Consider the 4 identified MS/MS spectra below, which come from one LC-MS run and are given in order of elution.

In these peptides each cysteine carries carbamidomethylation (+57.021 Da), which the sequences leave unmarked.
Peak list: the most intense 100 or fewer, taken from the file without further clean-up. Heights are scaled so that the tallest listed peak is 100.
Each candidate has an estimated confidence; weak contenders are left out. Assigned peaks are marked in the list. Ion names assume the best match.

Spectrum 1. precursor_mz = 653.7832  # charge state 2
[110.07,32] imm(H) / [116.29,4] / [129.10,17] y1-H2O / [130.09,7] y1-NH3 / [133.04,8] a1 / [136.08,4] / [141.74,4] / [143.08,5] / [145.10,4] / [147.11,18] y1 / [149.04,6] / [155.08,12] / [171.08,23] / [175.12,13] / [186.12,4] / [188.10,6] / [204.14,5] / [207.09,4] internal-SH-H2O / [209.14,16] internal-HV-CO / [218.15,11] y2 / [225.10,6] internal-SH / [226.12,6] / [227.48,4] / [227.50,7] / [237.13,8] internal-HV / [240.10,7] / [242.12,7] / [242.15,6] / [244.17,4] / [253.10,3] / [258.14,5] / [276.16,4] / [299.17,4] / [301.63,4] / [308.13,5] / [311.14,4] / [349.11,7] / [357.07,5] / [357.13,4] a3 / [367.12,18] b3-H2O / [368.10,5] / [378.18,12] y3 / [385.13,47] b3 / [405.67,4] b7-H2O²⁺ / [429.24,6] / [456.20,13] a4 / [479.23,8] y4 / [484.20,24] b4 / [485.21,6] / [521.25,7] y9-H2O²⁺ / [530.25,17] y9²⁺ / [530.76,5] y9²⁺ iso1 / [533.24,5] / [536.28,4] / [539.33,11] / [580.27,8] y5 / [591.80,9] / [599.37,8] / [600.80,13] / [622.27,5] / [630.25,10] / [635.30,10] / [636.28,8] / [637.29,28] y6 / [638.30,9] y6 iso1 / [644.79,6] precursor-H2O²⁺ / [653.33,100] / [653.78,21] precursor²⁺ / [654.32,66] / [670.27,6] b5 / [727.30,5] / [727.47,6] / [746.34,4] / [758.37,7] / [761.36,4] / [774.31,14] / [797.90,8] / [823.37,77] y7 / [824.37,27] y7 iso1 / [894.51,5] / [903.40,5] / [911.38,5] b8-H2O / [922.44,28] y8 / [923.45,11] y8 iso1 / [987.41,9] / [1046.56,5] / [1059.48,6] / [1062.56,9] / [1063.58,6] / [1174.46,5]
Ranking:
#1 CSHVWGTTCAK (prob. 0.99)
Mods: only the fixed ones
Mass error: -5.8 ppm
Explained intensity: 49%

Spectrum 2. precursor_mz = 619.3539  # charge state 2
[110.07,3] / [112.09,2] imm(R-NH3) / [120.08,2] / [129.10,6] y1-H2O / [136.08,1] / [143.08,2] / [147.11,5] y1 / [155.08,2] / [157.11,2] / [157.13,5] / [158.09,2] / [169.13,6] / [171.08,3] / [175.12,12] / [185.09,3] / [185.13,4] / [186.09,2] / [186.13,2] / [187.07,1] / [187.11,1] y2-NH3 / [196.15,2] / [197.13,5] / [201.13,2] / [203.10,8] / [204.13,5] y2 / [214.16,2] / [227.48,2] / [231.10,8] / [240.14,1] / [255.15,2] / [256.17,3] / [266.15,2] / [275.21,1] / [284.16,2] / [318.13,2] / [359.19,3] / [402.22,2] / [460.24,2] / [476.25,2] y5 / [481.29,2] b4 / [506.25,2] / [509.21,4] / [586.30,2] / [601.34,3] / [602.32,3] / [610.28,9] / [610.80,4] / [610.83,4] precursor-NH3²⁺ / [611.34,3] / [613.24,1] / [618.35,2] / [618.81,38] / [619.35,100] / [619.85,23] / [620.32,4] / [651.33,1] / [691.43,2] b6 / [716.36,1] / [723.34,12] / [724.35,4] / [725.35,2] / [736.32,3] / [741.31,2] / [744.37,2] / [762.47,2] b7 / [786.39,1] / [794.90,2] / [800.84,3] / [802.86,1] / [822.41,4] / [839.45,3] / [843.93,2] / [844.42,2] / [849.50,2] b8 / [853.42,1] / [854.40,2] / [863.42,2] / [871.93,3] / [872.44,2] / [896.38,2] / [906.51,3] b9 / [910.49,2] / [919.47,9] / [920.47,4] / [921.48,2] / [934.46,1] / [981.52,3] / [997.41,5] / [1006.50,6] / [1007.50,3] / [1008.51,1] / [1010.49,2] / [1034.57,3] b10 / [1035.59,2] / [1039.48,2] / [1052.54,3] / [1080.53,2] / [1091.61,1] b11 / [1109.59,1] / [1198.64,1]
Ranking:
#1 RPLNPLASGQGK (prob. 0.90)
Mods: none
Mass error: -0.5 ppm
Explained intensity: 9%

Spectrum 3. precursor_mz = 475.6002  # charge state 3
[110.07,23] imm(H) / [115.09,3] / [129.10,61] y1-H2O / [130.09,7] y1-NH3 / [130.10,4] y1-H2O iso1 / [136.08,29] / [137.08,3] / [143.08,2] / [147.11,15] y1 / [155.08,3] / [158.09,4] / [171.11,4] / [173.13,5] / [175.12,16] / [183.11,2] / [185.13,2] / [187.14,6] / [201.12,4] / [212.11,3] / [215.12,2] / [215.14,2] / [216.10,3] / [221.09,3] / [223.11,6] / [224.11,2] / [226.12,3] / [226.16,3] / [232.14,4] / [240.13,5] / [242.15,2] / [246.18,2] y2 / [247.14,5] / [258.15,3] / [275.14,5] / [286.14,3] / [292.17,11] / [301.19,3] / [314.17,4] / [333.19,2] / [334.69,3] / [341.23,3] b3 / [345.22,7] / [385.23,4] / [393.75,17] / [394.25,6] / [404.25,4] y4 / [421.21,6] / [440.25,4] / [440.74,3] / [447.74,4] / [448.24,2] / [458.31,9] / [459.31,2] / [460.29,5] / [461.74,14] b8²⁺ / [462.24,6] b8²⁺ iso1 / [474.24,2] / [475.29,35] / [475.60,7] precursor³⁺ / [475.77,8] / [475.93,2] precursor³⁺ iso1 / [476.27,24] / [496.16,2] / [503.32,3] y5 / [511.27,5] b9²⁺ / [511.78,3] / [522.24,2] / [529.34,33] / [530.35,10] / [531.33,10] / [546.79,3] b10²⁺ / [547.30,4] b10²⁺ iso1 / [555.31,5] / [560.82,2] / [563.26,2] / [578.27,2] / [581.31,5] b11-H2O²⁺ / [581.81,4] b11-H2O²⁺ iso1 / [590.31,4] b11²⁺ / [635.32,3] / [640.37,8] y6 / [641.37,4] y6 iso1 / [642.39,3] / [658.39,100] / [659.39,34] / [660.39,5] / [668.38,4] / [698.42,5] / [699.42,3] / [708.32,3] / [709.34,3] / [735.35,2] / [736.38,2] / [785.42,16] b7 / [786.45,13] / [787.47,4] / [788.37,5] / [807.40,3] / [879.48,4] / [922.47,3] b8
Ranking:
#1 RLAISEDHVASVK (prob. 0.99)
Mods: none
Mass error: +0.3 ppm
Explained intensity: 26%

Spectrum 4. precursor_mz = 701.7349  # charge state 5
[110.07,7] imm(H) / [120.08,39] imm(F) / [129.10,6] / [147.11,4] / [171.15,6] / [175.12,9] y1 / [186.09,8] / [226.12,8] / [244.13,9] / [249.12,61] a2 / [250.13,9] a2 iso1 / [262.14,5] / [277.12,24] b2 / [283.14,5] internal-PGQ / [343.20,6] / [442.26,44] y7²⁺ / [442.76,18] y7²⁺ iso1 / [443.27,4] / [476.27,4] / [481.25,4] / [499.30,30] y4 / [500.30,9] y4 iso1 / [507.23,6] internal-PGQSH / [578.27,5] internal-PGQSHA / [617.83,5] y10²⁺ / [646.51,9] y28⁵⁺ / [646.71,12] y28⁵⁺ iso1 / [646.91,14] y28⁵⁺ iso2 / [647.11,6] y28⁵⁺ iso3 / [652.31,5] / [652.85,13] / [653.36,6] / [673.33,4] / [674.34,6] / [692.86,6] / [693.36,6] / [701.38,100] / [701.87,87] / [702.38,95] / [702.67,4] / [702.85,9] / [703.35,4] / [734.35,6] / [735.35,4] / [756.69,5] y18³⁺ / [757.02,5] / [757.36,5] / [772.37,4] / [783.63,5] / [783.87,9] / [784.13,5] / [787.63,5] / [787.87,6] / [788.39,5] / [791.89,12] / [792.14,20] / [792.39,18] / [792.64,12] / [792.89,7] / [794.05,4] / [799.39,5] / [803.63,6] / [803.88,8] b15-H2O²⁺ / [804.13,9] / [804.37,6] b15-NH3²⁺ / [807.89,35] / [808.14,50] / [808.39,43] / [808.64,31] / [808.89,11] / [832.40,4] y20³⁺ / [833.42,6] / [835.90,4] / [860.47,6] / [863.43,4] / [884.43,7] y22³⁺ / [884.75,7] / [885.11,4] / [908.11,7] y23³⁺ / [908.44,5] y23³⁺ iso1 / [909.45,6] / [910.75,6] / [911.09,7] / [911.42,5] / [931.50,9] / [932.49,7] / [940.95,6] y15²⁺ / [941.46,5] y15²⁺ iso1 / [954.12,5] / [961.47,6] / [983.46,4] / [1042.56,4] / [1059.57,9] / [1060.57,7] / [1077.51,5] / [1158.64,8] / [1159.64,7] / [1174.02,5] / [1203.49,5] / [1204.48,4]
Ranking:
#1 FEPGQSHAGVVQYSHNQM(ox)QEHVDLRDPNIR (prob. 0.90)
Mods: oxidation on M18
Mass error: -0.2 ppm
Explained intensity: 30%
Probably mixed in: DKVQAGDVITIDK/2 at m/z 701.39, with y1 at 147.11, b2 at 244.13, y2 at 262.14, y4 at 476.27, y8 at 860.47, y9 at 931.50, y10 at 1059.57

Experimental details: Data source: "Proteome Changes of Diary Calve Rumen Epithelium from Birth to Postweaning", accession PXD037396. The origin of the sample is Bos taurus. Sample details: strain: Holstein; material: rumen epithelium. Proteolytic enzyme: trypsin. For these measurements the instrument was Q Exactive HF and fragmentation was done by HCD.